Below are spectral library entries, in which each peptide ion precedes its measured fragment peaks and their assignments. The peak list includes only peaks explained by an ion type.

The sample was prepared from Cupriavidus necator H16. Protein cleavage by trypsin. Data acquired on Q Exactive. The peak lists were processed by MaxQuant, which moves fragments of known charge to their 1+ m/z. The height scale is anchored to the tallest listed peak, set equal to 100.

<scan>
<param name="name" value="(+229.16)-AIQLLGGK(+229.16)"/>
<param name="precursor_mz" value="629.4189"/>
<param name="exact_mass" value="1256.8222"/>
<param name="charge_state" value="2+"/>
<mz_values>101.072 230.171 273.213 301.208 376.277 386.297 414.293 433.299 490.320 514.358 542.352 603.405 620.906 655.435 716.487 768.521 825.540 827.522 844.546 957.633 1257.834</mz_values>
<intensity_values>4 55 12 27 19 6 19 9 19 3 20 15 2 14 12 8 4 4 7 7 100</intensity_values>
<ion>"imm Q" "tag ion" "a1" "b1" "y1" "a2" "b2" "y2" "y3" "a3" "b3" "y4" "prec-NH3^2" "b4" "y5" "b5" "b6" "y6-NH3" "y6" "y7" "prec"</ion>
</scan>
Reliability: 99%

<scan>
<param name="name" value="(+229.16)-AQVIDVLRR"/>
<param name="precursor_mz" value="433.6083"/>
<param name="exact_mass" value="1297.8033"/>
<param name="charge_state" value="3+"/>
<mz_values>101.072 112.088 158.093 175.120 230.172 273.214 301.209 314.196 329.706 331.222 401.274 427.280 429.268 444.306 500.342 526.349 528.337 543.376 641.376 641.421 658.401 754.459 756.448 1298.819</mz_values>
<intensity_values>10 17 10 76 60 6 21 5 4 5 6 13 62 5 13 9 34 100 20 5 7 6 29 100</intensity_values>
<ion>"imm Q" "imm R-NH3" "y1-NH3" "y1" "tag ion" "a1" "b1" "y2-NH3" "y5^2" "y2" "a2" "y3-NH3" "b2" "y3" "a3" "y4-NH3" "b3" "y4" "y5-NH3" "b4" "y5" "y6-NH3" "b5" "prec"</ion>
</scan>
Reliability: 99%

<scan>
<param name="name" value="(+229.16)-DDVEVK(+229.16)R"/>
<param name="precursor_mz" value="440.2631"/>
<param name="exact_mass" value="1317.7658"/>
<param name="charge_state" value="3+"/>
<mz_values>102.056 112.088 158.093 175.120 230.171 345.199 460.226 515.353 559.294 614.420 631.448 660.340 688.337 787.404 859.560 974.587 1116.668 1144.667 1318.778</mz_values>
<intensity_values>6 5 4 23 33 5 27 6 9 4 12 3 11 2 30 9 5 6 100</intensity_values>
<ion>"imm E" "imm R-NH3" "y1-NH3" "y1" "tag ion" "b1" "b2" "y2-NH3" "b3" "y3-NH3" "y3" "a4" "b4" "b5" "y5" "y6" "a6" "b6" "prec"</ion>
</scan>
Reliability: 99%

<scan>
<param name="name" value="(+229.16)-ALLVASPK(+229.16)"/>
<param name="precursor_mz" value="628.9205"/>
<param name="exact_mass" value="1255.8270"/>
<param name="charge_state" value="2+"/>
<mz_values>227.177 230.171 273.214 301.209 376.277 386.298 414.293 473.330 499.382 527.377 542.353 560.362 598.450 626.445 631.399 697.482 730.468 756.518 766.504 784.515 843.552 956.636 1256.837</mz_values>
<intensity_values>2 57 13 33 14 7 33 47 5 35 2 18 2 22 21 18 15 2 2 14 9 6 100</intensity_values>
<ion>"internal-LL" "tag ion" "a1" "b1" "y1" "a2" "b2" "y2" "a3" "b3" "y3-H2O" "y3" "a4" "b4" "y4" "b5" "y5" "a6" "b6-H2O" "b6" "y6" "y7" "prec"</ion>
</scan>
Reliability: 99%